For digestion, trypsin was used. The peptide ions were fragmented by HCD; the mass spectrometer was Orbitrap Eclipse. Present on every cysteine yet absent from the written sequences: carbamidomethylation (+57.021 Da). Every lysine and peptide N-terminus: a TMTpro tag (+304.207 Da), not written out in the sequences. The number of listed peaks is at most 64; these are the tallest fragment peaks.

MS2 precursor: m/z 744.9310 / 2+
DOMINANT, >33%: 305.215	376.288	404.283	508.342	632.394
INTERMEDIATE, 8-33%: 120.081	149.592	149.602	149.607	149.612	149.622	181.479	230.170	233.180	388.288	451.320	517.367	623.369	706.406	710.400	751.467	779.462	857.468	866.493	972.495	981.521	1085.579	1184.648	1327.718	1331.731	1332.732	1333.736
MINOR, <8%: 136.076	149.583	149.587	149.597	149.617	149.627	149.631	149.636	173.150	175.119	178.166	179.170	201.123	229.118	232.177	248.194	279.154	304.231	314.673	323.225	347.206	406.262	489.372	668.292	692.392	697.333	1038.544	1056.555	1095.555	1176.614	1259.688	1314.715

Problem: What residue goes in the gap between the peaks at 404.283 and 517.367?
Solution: Between the peaks lies a gap of 113.084, matching leucine or isoleucine (L/I), for which the residue mass is 113.084.

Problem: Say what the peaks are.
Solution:
- y1 +K, 451.32
- y2 +G, 508.34
- y3 +D, 623.37
- y4 +S, 710.40
- y5 +F, 857.47
- y6 +D, 972.50
- y7 +I, 1085.58
- b1 +V, 404.28
- b2 +I, 517.37
- b3 +D, 632.39
- b4 +F, 779.46
- b5 +S, 866.49
- b6 +D, 981.52
- b7 +G, 1038.54
- y4-H2O, 692.39
- a1, 376.29
- a2, 489.37
- a4, 751.47
- int. ID-CO, 201.12
- int. ID, 229.12
- imm F, 120.08
- whole tag, 305.22

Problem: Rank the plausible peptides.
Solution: VIDFSDGK
Estimated probability: 0.99
Alternatives: -

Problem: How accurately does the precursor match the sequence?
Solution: The theoretical value, m/z 744.9313, yields a relative error of -0.4 ppm.

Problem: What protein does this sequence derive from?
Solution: V-set and transmembrane domain-containing protein 2-like protein (VSTM2L, Q96N03, Homo sapiens), residues 144 to 151; it is shared, with other genes numbering 1.